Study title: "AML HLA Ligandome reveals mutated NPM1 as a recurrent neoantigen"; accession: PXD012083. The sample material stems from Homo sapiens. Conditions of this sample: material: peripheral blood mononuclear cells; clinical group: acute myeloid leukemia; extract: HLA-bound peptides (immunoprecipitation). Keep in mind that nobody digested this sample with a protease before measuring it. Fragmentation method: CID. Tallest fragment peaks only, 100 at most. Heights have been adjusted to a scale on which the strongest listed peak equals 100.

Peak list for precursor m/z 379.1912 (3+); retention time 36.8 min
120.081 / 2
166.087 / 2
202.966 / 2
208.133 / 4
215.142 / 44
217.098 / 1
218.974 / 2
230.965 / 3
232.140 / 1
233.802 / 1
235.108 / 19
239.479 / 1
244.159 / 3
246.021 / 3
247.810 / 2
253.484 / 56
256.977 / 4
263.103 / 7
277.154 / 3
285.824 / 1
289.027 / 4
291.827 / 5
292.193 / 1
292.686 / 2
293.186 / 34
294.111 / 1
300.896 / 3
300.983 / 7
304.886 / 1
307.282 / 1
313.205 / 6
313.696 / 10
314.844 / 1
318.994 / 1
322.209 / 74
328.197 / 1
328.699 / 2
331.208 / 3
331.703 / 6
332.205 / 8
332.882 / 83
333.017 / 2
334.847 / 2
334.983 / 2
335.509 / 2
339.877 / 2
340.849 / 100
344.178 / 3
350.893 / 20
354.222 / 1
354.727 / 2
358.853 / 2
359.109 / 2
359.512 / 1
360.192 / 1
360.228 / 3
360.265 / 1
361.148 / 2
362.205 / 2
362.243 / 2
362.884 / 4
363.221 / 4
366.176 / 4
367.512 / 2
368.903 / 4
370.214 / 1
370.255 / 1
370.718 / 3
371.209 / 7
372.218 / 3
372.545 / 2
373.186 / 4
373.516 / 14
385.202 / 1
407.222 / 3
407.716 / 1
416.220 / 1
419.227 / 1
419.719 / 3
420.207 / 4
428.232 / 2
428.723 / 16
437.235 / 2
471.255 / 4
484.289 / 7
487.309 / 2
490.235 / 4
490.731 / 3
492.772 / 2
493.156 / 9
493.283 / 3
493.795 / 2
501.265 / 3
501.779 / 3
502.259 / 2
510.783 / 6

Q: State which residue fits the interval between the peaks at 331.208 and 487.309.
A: Here the gap is 156.101, a match for arginine (R) with its residue mass of 156.101.

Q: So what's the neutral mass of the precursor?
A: 1134.552 Da, from (m/z − 1.00728) × 3.

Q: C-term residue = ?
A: R = arginine.

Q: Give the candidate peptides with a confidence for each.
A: DFDDRRVGR
Match confidence: 0.90
Lower-ranked matches: none found

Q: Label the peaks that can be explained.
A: {"immonium F": 120.081, "y2": 232.140, "a2": 235.108, "y4++": 244.159, "y6+++": 253.484, "b2": 263.103, "y7+++": 291.827, "y5-NH3++": 313.696, "y5++": 322.209, "y3": 331.208, "y8+++": 340.849, "y6-H2O++": 370.718, "y6-NH3++": 371.209, "precursor-H2O+++": 373.186, "precursor-NH3+++": 373.516, "y7-H2O++": 428.232, "y7-NH3++": 428.723, "y7++": 437.235, "y4": 487.309, "b4": 493.156, "y8-NH3++": 502.259}